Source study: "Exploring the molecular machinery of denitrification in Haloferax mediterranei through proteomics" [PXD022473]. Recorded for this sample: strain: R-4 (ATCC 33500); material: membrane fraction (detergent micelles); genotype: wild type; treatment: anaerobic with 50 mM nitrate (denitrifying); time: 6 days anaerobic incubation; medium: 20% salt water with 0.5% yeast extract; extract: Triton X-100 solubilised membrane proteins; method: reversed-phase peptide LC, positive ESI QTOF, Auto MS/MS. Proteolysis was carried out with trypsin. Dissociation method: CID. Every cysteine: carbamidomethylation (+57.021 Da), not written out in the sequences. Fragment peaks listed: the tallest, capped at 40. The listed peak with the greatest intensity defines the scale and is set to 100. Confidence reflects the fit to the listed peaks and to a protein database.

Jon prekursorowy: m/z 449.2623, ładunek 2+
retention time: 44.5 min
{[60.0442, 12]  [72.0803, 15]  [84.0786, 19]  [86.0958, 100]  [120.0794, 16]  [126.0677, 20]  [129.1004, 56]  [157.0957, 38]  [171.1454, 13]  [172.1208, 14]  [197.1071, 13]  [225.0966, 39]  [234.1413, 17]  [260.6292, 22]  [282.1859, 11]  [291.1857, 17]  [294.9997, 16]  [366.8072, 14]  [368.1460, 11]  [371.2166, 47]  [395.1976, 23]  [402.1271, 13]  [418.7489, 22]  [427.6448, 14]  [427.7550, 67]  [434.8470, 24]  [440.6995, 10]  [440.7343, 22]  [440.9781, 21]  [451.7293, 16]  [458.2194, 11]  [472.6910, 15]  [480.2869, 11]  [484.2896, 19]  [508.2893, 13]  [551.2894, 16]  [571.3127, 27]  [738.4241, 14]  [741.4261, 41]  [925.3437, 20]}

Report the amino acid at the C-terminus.
Lysine, i.e. K.

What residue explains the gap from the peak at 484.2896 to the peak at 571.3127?
The distance between the peaks is 87.0231, which fits the residue mass of serine (S), 87.0320.

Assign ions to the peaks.
y2 234.1413, y4 484.2896, y5 571.3127, y7 741.4261, y7 2+ 371.2166, b1 157.0957, b5 551.2894, a1 129.1004, internal-GISH 395.1976, immonium S 60.0442, immonium L/I 86.0958

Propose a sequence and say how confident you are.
{"[Carbamyl]-LGISHLSK": "90%"}

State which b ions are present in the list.
b1 and b5.